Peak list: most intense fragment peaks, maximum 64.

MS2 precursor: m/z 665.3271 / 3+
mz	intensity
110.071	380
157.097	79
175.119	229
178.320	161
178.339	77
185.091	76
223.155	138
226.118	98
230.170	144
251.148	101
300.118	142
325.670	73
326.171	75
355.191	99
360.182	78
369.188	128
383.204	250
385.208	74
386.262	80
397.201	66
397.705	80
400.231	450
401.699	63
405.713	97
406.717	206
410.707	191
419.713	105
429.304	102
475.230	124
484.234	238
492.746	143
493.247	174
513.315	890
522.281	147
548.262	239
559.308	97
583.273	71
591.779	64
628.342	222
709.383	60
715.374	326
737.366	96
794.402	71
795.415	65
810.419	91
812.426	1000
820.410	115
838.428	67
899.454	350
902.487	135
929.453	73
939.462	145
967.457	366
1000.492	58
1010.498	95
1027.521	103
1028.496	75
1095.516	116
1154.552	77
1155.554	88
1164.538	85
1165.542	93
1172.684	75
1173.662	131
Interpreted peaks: {"175.119": "y1 +R", "400.231": "y3 +PQ", "513.315": "y4 +L", "628.342": "y5 +D", "715.374": "y6 +S", "812.426": "y7 +P", "406.717": "y7^2", "899.454": "y8 +S", "1027.521": "y9 +Q", "251.148": "b2 +HL", "522.281": "b4 +RD", "325.670": "b5^2 +Q", "737.366": "b6 +S", "369.188": "b6^2", "838.428": "b7 +T", "419.713": "b7^2", "967.457": "b8 +E", "484.234": "b8^2", "1095.516": "b9 +Q", "548.262": "b9^2", "591.779": "b10^2 +S", "383.204": "y3-NH3", "397.705": "y7-H2O^2", "1010.498": "y9-NH3", "360.182": "b6-H2O^2", "820.410": "b7-H2O", "410.707": "b7-H2O^2", "475.230": "b8-H2O^2", "1164.538": "b10-H2O", "583.273": "b10-NH3^2", "223.155": "a2", "810.419": "a7", "939.462": "a8", "157.097": "int SP-CO", "185.091": "int SP", "226.118": "int PQ", "300.118": "int PSD", "326.171": "int DLP", "110.071": "H immonium", "1165.542": "b10-H2O iso1"}
Interpretation: HLRDQSTEQSPSDLPQR [99%]
Mods: none
Formula: C81H132N28O31
Matched intensity: 78%
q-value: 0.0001
Organism: Homo sapiens
Precursor neutral mass: 1992.959 Da
Residues the ladder does not order: H1-L2, R3-D4, P15-Q16

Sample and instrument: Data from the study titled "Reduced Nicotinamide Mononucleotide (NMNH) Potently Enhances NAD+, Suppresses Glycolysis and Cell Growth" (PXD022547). This sample is of Homo sapiens origin. Conditions of this sample: material: cultured cells. Proteolytic enzyme: trypsin. Mass spectrometer: Orbitrap Fusion Lumos. Fragmentation method: HCD.